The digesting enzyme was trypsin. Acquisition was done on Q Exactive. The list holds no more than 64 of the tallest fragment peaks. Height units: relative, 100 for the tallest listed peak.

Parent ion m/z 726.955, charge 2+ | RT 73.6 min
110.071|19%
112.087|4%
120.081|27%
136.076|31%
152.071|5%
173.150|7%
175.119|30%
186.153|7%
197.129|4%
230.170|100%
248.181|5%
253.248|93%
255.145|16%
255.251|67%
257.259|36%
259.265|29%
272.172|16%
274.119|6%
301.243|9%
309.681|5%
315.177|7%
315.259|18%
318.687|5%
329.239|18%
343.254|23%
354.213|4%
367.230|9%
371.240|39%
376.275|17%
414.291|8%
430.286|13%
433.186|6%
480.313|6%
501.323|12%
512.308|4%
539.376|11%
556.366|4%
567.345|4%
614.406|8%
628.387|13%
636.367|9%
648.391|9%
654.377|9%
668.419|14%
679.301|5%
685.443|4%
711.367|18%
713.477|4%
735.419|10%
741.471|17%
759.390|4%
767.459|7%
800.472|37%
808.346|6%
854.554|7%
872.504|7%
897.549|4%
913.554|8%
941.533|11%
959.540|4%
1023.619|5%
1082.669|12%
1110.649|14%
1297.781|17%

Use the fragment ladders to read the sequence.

With a charge of 2+, the precursor at m/z 726.955 amounts to 1451.895 Da as a neutral molecule.

With water plus a proton (19.018) as the starting point, the y ladder from the C-terminus reads:
y1 175.119: +156.101 = R
y2 272.172: +97.053 = P
y3 371.240: +99.068 = V
y? 1023.619: +652.379 = a gap, left open
y? 1110.649: +87.030 = S
The whole peptide (MH+) lies 342.25 above the last y ion, matching L/I with the terminal +229.16

b-ion ladder, read starting at the N-terminus, from a single proton (1.007):
b1 343.254: +342.247 = L/I with the terminal +229.16
b2 430.286: +87.032 = S
b4 628.387: +198.101 = a mass that would fit P + T
b5 741.471: +113.084 = L/I
b6 854.554: +113.083 = L/I
b8 1082.669: +228.115 = a mass that would fit D + L/I, or E + V
Remaining mass between the last b ion and MH+ - H2O: 352.22 = a gap, left open

Reading, N- to C-terminus: [TMT6plex]-LS<gap 198.101>LL<gap 228.115>VPR (unresolved stretches are given as masses). Mass does not tell L from I, so L stands for either.

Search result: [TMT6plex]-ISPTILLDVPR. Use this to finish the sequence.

PT weighs 198.100, for the gap of 198.101.
LD weighs 228.111, for the gap of 228.115.
The whole peptide comes to 1451.891 Da, against 1451.895 measured.

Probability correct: 0.99
Matched peaks: y1 (175.119), y2 (272.172), y3 (371.240), y9 (1023.619), y9++ (512.308), y10 (1110.649), b1 (343.254), b2 (430.286), b4 (628.387), b5 (741.471), b6 (854.554), b8 (1082.669), y2-NH3 (255.145), y3-NH3 (354.213), a1 (315.259), a5 (713.477), Imm-R-NH3 (112.087), whole tag (230.170)
Apparently also in the isolation window: [TMT6plex]-VPLEGFSALQGISGSQK[TMT6plex], charge 3, m/z 726.09; its peaks: y1 (376.275), b3 (539.376), y4 (648.391), b4 (668.419), y5 (735.419), b6 (872.504), b7 (959.540)